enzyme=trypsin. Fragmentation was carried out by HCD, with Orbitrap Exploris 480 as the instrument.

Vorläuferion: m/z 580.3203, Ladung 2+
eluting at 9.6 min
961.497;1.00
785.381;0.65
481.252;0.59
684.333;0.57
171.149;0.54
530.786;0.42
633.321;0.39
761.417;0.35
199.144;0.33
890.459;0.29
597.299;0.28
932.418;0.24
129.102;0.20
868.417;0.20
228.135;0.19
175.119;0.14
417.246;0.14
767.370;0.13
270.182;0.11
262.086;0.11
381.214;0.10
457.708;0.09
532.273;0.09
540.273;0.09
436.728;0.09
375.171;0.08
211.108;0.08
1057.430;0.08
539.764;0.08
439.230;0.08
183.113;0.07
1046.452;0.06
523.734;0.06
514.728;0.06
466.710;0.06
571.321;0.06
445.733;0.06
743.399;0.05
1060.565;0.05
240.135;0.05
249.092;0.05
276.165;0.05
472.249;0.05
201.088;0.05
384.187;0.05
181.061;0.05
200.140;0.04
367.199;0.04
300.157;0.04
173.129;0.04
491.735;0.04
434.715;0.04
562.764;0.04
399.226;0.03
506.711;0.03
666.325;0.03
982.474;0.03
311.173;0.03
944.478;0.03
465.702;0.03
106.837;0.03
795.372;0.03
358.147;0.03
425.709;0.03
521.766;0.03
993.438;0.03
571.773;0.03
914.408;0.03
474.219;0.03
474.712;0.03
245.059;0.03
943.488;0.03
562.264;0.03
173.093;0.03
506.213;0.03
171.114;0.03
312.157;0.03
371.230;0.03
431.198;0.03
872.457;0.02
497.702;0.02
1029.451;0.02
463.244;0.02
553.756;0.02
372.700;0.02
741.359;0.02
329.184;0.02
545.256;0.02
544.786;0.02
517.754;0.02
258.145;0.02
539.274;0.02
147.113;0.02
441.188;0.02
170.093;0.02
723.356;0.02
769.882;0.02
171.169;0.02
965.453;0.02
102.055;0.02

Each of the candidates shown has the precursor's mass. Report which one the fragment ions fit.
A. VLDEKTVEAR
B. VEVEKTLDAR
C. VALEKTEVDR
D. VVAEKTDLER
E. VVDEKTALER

D = VVAEKTDLER. Totals of matched b and y ions: 3 for A, 3 for B, 4 for C, 16 for D and 8 for E.

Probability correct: 99%
Identified fragments:
| m/z | ion |
|---|---|
| 175.12 | y(1)+ +R |
| 417.25 | y(3)+ +LE |
| 532.27 | y(4)+ +D |
| 633.32 | y(5)+ +T |
| 761.42 | y(6)+ +K |
| 381.21 | y(6)++ |
| 890.46 | y(7)+ +E |
| 445.73 | y(7)++ |
| 961.50 | y(8)+ +A |
| 481.25 | y(8)++ |
| 1060.57 | y(9)+ +V |
| 530.79 | y(9)++ |
| 199.14 | b(2)+ +VV |
| 270.18 | b(3)+ +A |
| 399.23 | b(4)+ +E |
| 743.40 | b(7)+ +KTD |
| 372.70 | y(6)-NH3++ |
| 872.46 | y(7)-H2O+ |
| 436.73 | y(7)-H2O++ |
| 943.49 | y(8)-H2O+ |
| 944.48 | y(8)-NH3+ |
| 472.25 | y(8)-H2O++ |
| 171.15 | a(2)+ |
| 371.23 | a(4)+ |
| 571.32 | parent-H2O++ |
| 171.11 | int. VA |
| 173.09 | int. AE-CO |
| 201.09 | int. AE |
| 240.14 | int. EK-H2O |
| 258.15 | int. EK |
| 300.16 | int. VAE |
| 311.17 | int. AEK-H2O |
| 329.18 | int. AEK |
| 474.22 | int. EKTD |
| 102.06 | imm. E |
Probably mixed in: LNM(ox)TSGTYTR [z=2] - b(2)+ 228.14, y(2)+ 276.17, b(3)+ 375.17, y(3)+ 439.23, y(5)+ 597.30, y(6)+ 684.33, y(7)+ 785.38, y(8)+ 932.42